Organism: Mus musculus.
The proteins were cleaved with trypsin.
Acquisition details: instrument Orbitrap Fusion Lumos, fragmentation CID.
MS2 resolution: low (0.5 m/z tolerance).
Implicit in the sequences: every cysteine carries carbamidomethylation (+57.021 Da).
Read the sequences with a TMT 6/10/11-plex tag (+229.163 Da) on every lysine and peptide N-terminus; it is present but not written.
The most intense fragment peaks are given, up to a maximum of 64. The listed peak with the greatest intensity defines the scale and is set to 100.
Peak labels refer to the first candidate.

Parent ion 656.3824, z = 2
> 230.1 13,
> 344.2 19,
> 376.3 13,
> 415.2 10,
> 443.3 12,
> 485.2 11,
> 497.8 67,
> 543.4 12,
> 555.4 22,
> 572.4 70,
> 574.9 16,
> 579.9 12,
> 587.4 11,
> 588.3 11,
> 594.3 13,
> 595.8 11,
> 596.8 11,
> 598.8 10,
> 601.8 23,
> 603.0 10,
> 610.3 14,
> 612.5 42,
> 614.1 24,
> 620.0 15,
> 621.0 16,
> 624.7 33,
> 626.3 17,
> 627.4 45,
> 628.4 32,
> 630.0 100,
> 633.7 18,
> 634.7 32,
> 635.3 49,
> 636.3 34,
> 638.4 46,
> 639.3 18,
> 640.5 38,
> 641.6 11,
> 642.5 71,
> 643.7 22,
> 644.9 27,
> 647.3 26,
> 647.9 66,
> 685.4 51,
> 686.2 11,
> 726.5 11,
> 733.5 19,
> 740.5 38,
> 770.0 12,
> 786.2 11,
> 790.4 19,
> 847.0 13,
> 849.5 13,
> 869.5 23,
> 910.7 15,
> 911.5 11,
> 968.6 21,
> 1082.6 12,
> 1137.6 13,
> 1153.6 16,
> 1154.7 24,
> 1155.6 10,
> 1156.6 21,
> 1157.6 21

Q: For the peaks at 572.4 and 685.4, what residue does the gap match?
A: Observed difference: 113.0. Matching residue: leucine or isoleucine (L/I). Residue mass: 113.1.

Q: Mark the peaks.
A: 572.4 -> b3, 685.4 -> b4, 627.4 -> y5, 740.5 -> y6, 647.3 -> prec-H2O++, 869.5 -> y7, 555.4 -> b3-NH3, 968.6 -> y8, 344.2 -> b1, 1137.6 -> b8, 443.3 -> b2, 686.2 -> b4 isotope, 415.2 -> a2

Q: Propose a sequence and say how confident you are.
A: NVEIPQLNR
Estimated confidence: near certain, 99%